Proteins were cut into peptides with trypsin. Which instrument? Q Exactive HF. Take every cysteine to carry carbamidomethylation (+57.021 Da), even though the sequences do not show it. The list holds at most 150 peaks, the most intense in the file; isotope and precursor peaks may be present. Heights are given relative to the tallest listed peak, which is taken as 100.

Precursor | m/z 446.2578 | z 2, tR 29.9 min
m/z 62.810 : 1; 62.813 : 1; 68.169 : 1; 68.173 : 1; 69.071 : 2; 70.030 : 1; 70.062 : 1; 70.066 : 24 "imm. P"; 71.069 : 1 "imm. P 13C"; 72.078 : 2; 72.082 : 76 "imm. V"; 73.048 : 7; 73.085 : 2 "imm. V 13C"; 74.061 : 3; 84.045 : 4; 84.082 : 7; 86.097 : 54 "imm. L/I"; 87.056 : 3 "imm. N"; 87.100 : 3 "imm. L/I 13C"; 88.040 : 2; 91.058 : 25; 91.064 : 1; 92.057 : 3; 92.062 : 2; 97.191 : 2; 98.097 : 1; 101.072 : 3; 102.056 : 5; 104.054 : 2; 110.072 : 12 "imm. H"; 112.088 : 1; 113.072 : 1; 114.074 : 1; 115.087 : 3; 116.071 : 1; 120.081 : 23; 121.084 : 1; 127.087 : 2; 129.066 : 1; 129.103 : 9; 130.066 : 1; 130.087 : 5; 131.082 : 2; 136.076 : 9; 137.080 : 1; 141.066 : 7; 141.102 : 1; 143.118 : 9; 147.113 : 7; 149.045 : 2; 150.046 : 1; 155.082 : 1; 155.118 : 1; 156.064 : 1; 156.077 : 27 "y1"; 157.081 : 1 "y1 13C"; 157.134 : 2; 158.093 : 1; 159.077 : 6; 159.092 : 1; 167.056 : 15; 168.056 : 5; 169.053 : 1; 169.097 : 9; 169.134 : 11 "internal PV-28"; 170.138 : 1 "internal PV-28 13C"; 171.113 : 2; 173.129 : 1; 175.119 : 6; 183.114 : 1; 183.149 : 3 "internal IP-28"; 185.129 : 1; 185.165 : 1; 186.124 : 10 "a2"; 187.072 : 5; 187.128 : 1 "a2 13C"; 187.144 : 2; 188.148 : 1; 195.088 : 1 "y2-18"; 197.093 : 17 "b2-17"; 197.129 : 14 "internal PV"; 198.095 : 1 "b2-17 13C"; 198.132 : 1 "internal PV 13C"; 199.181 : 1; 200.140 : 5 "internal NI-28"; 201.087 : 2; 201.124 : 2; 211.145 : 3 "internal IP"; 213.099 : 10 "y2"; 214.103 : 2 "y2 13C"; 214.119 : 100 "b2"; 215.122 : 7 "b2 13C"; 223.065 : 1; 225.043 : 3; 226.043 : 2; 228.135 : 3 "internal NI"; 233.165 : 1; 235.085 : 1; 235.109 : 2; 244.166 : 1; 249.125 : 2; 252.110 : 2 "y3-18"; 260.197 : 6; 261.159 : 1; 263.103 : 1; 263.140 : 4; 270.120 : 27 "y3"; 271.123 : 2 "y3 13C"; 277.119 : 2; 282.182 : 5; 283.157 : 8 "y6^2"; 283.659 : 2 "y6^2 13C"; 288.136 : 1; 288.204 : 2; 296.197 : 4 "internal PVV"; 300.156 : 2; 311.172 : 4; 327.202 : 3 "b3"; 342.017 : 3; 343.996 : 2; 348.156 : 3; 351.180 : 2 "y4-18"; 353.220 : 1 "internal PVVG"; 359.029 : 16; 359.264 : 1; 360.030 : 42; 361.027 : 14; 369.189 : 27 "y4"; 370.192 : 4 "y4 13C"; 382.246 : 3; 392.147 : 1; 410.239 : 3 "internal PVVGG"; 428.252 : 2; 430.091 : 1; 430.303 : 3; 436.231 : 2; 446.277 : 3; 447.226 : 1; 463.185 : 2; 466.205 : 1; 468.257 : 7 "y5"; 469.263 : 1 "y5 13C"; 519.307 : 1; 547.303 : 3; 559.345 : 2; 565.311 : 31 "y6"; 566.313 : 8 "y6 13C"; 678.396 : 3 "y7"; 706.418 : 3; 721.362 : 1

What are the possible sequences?
VNIPVVGGH
P(correct): 99%

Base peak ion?
m/z 214.119 = b2; the first 2 residues (VN), charge 1+.

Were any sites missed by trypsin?
There are none.